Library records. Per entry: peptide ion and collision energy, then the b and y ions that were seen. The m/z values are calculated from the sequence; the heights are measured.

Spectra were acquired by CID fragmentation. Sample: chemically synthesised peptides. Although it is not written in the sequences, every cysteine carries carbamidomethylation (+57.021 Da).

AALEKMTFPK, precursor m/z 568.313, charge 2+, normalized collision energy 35
* 244.166:28 (y2)
* 256.166:7 (b3)
* 322.675:1 (b6(2+))
* 373.199:2 (b7(2+))
* 376.212:6 (y6(2+))
* 385.208:9 (b4)
* 391.234:14 (y3)
* 440.733:7 (y7(2+))
* 446.733:2 (b8(2+))
* 492.282:13 (y4)
* 495.260:4 (b9(2+))
* 497.276:100 (y8(2+))
* 513.303:5 (b5)
* 532.794:31 (y9(2+))
* 623.322:36 (y5)
* 644.344:8 (b6)
* 745.391:13 (b7)
* 751.417:52 (y6)
* 880.460:40 (y7)
* 892.460:44 (b8)
* 989.512:6 (b9)
* 993.544:16 (y8)

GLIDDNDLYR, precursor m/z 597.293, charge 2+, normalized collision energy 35
* 171.113:1 (b2)
* 175.119:3 (y1)
* 284.197:11 (b3)
* 338.182:16 (y2)
* 399.224:7 (b4)
* 451.266:7 (y3)
* 512.241:100 (y8(2+))
* 514.251:6 (b5)
* 566.293:8 (y4)
* 568.783:2 (y9(2+))
* 628.294:2 (b6)
* 680.336:11 (y5)
* 743.321:3 (b7)
* 795.363:18 (y6)
* 856.405:4 (b8)
* 910.390:74 (y7)
* 1019.468:4 (b9)
* 1023.474:19 (y8)

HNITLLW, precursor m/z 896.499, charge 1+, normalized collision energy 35
* 365.193:7 (b3)
* 431.265:1 (y3)
* 466.241:5 (b4)
* 579.325:28 (b5)
* 645.397:1 (y5)
* 692.409:100 (b6)

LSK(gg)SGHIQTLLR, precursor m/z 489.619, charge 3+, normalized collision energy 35
* 175.119:6 (y1)
* 201.123:13 (b2)
* 251.671:1 (y4(2+))
* 288.203:5 (y2)
* 294.161:1 (b5(2+))
* 315.700:5 (y5(2+))
* 362.690:11 (b6(2+))
* 372.242:13 (y6(2+))
* 401.287:7 (y3)
* 419.233:16 (b7(2+))
* 440.772:14 (y7(2+))
* 443.261:16 (b3)
* 469.283:22 (y8(2+))
* 483.262:49 (b8(2+))
* 502.335:22 (y4)
* 512.799:46 (y9(2+))
* 530.293:5 (b4)
* 533.786:6 (b9(2+))
* 587.315:2 (b5)
* 590.328:5 (b10(2+))
* 630.393:25 (y5)
* 633.867:92 (y10(2+))
* 646.870:7 (b11(2+))
* 677.383:100 (y11(2+))
* 724.374:12 (b6)
* 743.477:7 (y6)
* 837.458:2 (b7)
* 937.558:1 (y8)
* 1024.590:1 (y9)

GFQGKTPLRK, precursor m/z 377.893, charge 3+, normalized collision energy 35
* 147.113:2 (y1)
* 205.097:12 (b2)
* 257.179:8 (y4(2+))
* 303.214:4 (y2)
* 307.703:3 (y5(2+))
* 310.164:6 (b6(2+))
* 333.156:3 (b3)
* 358.690:21 (b7(2+))
* 371.750:100 (y6(2+))
* 400.261:33 (y7(2+))
* 416.298:3 (y3)
* 464.290:45 (y8(2+))
* 493.283:5 (b9(2+))
* 513.351:9 (y4)
* 518.272:1 (b5)
* 537.825:3 (y9(2+))
* 614.398:2 (y5)
* 619.320:2 (b6)

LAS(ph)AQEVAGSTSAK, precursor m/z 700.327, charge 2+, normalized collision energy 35
* 218.150:3 (y2)
* 305.182:9 (y3)
* 352.127:4 (b3)
* 406.230:12 (y4)
* 423.164:2 (b4)
* 493.262:12 (y5)
* 524.767:3 (y11(2+))
* 550.283:78 (y6)
* 551.223:31 (b5)
* 608.266:8 (y12(2+))
* 621.320:100 (y7)
* 643.785:7 (y13(2+))
* 680.265:14 (b6)
* 720.389:45 (y8)
* 779.333:10 (b7)
* 849.431:48 (y9)
* 850.371:26 (b8)
* 907.392:3 (b9)
* 977.490:38 (y10)
* 994.424:2 (b10)
* 1048.527:9 (y11)
* 1095.472:4 (b11)
* 1182.504:2 (b12)
* 1215.525:9 (y12)
* 1253.541:3 (b13)

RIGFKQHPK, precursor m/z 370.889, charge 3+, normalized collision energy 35
* 147.113:5 (y1)
* 244.166:19 (y2)
* 255.145:1 (y4(2+))
* 270.192:1 (b2)
* 301.692:1 (b5(2+))
* 327.214:4 (b3)
* 365.722:23 (b6(2+))
* 381.224:1 (y3)
* 421.238:3 (y7(2+))
* 434.251:100 (b7(2+))
* 474.282:11 (b4)
* 482.777:5 (b8(2+))
* 509.283:9 (y4)
* 602.377:4 (b5)

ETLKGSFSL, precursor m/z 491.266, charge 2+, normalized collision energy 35
* 219.134:100 (y2)
* 231.098:6 (b2)
* 366.202:57 (y3)
* 376.221:9 (y7(2+))
* 425.719:26 (b8(2+))
* 426.745:9 (y8(2+))
* 453.234:9 (y4)
* 472.277:9 (b4)
* 510.256:80 (y5)
* 616.330:3 (b6)
* 638.351:43 (y6)
* 751.435:23 (y7)
* 763.398:17 (b7)
* 850.430:29 (b8)

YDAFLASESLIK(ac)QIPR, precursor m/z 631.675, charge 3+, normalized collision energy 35
* 257.161:3 (y4(2+))
* 272.172:100 (y2)
* 279.098:8 (b2)
* 342.214:8 (y5(2+))
* 350.135:6 (b3)
* 385.256:27 (y3)
* 398.756:15 (y6(2+))
* 455.298:5 (y7(2+))
* 497.203:11 (b4)
* 498.814:8 (y8(2+))
* 513.314:50 (y4)
* 563.335:8 (y9(2+))
* 606.851:40 (y10(2+))
* 610.287:29 (b5)
* 642.370:4 (y11(2+))
* 681.324:43 (b6)
* 683.420:44 (y5)
* 690.856:36 (b12(2+))
* 698.912:18 (y12(2+))
* 754.885:43 (b13(2+))
* 768.356:9 (b7)
* 772.446:9 (y13(2+))
* 796.504:25 (y6)
* 807.964:8 (y14(2+))
* 811.427:96 (b14(2+))
* 859.954:10 (b15(2+))
* 865.478:4 (y15(2+))
* 897.399:16 (b8)
* 909.588:2 (y7)
* 984.431:8 (b9)
* 996.620:2 (y8)
* 1097.515:15 (b10)
* 1125.663:3 (y9)
* 1210.599:12 (b11)
* 1212.695:2 (y10)
* 1380.705:3 (b12)
* 1508.763:6 (b13)

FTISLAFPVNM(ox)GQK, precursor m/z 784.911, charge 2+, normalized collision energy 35
* 332.193:3 (y3)
* 449.239:3 (b4)
* 468.734:5 (y8(2+))
* 479.228:5 (y4)
* 560.795:1 (y10(2+))
* 562.324:8 (b5)
* 593.271:17 (y5)
* 604.311:4 (y11(2+))
* 633.361:19 (b6)
* 660.853:11 (y12(2+))
* 692.340:5 (y6)
* 711.376:4 (y13(2+))
* 789.392:27 (y7)
* 877.482:2 (b8)
* 936.461:100 (y8)
* 976.550:7 (b9)
* 1007.498:65 (y9)
* 1090.593:3 (b10)
* 1120.582:10 (y10)
* 1207.614:10 (y11)
* 1237.629:3 (b11)
* 1294.650:1 (b12)
* 1421.746:2 (y13)
* 1422.709:3 (b13)

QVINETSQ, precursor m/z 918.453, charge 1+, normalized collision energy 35
* 335.156:6 (y3)
* 341.218:6 (b3)
* 455.261:11 (b4)
* 464.199:9 (y4)
* 578.242:77 (y5)
* 584.304:62 (b5)
* 685.352:100 (b6)
* 691.326:97 (y6)
* 772.384:95 (b7)
* 790.394:12 (y7)

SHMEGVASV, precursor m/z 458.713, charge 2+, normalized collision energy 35
* 205.118:53 (y2)
* 225.098:2 (b2)
* 276.155:47 (y3)
* 356.139:6 (b3)
* 400.174:77 (b8(2+))
* 432.245:6 (y5)
* 485.181:6 (b4)
* 542.203:2 (b5)
* 641.271:100 (b6)
* 712.308:91 (b7)
* 799.340:70 (b8)